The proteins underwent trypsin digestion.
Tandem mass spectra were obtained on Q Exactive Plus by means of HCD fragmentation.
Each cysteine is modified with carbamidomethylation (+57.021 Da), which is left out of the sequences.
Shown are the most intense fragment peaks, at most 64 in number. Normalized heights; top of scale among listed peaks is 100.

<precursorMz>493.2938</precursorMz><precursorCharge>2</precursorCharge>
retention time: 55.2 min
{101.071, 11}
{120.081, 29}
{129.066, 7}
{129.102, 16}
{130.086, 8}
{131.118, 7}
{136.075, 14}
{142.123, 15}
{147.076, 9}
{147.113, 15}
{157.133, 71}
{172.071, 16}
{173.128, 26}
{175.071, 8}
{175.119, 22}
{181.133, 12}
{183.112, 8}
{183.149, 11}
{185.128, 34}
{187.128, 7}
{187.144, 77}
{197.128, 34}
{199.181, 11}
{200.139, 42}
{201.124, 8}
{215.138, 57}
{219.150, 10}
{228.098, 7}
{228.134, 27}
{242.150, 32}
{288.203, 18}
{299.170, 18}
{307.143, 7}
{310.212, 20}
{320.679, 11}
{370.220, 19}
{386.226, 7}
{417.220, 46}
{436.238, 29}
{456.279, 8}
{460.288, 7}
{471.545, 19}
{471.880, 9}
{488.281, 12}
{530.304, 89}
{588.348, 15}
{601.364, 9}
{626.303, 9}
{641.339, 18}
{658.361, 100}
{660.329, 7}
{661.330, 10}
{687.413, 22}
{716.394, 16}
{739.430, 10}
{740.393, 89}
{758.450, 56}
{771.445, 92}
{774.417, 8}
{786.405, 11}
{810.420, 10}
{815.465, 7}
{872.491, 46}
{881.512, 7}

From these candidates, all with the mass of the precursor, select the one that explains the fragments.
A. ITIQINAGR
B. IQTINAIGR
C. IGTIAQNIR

ITIQINAGR, option A. Matched b and y ions stand at 9 for A, 5 for B and 6 for C.

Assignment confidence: 99%
Fragment matches:
101.071  imm. Q
129.066  internal-AG
175.119  y1
187.144  a2
197.128  b2-H2O
200.139  internal-IN-CO
215.138  b2
228.134  internal-IN
242.150  internal-IQ
299.170  internal-INA
310.212  b3-H2O
386.226  y7++
417.220  y4
456.279  b4
530.304  y5
641.339  y6-NH3
658.361  y6
771.445  y7
872.491  y8